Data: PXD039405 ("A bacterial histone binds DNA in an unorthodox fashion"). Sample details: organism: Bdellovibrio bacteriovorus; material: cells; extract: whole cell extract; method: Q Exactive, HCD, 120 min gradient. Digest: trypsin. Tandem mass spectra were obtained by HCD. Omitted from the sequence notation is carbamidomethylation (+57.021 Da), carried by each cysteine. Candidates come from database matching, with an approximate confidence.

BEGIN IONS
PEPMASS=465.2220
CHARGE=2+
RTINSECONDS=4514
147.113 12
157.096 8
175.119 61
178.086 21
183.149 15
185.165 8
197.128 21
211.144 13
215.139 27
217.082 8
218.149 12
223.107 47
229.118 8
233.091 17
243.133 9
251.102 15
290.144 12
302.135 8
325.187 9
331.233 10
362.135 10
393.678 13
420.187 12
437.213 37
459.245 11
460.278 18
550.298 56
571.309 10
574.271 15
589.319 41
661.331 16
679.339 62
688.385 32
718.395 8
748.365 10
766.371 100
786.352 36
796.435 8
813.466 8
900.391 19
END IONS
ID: YSELFDR
Certainty: 0.99
PTMs: none; Monoisotopic mass: 928.4290 Da; Precursor error: +0.4 ppm; Backbone bonds with an ion: 6 of 6; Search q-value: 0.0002
Peaks accounted for: y6+ 766.371, y5+ 679.339, y1+ 175.119, y4+ 550.298, a2+ 223.107, y3+ 437.213, b2-H2O+ 233.091, y5-H2O+ 661.331, b2+ 251.102, y3-NH3+ 420.187, y2+ 290.144, y6-H2O+ 748.365, b3-H2O+ 362.135, internal-SE 217.082
Probable co-eluting peptide: ELVEELAK [z=2] - y1+ 147.113, y2+ 218.149, b2+ 243.133, y3+ 331.233, y4+ 460.278, y5+ 589.319, y6+ 688.385